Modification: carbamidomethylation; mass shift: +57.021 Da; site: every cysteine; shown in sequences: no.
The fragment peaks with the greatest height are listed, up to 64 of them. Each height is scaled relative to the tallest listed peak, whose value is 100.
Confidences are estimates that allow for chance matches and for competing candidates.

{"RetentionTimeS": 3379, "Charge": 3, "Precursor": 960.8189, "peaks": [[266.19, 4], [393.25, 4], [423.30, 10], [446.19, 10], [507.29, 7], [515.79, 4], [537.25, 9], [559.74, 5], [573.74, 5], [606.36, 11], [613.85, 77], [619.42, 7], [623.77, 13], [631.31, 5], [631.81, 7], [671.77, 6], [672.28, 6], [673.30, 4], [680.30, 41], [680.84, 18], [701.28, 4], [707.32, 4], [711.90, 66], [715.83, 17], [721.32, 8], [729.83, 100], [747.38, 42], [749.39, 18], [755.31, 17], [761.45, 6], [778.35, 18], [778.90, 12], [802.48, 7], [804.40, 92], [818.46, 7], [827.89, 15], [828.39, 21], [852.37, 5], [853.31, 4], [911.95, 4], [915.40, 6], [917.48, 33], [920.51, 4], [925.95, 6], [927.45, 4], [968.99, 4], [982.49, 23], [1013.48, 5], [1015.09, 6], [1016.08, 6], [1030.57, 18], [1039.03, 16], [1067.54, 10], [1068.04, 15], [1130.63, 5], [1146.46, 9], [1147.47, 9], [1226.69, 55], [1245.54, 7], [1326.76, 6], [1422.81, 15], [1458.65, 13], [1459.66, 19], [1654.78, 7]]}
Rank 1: DSDKPET[Phospho]PPVVNVPVPVLIGPISGMSR, probability 99%
Monoisotopic mass: 2879.4504 Da
Precursor mass error: -5.4 ppm
Explained intensity: 87%
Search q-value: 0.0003
Precursor neutral mass: 2879.435 Da
Marked peaks: 729.83 b13^2+, 804.40 y8, 613.85 y12^2+, 711.90 y14^2+, 1226.69 y12, 747.38 y7, 680.30 b12^2+, 917.48 y9, 982.49 b18^2+, 828.39 b15^2+ iso1, 1459.66 b13 iso1, 680.84 b13-98^2+, 1030.57 y10, 778.35 b14^2+, 755.31 b7-98, 1039.03 b19^2+, 1068.04 b20^2+ iso1, 1422.81 y14, 827.89 b15^2+, 1458.65 b13, 778.90 b15-98^2+, 606.36 internal PPVVNV, 1067.54 b20^2+, 423.30 internal PVLI, 446.19 b4, 1147.47 b10 iso1, 537.25 y5, 1146.46 b10, 721.32 b13-17^2+, 818.46 y16^2+, 619.42 internal PVPVLI, 1245.54 b11, 631.81 b12-98^2+ iso1, 507.29 internal PPVVN, 1654.78 b15, 925.95 b17^2+, 761.45 y15^2+, 672.28 b6, 671.77 b12-17^2+, 852.37 b8-98, 573.74 b10^2+, 631.31 b12-98^2+, 853.31 b7, 515.79 y10^2+

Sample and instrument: The sample was taken from Homo sapiens. Digestion enzyme: trypsin. Acquisition was done on autoflex.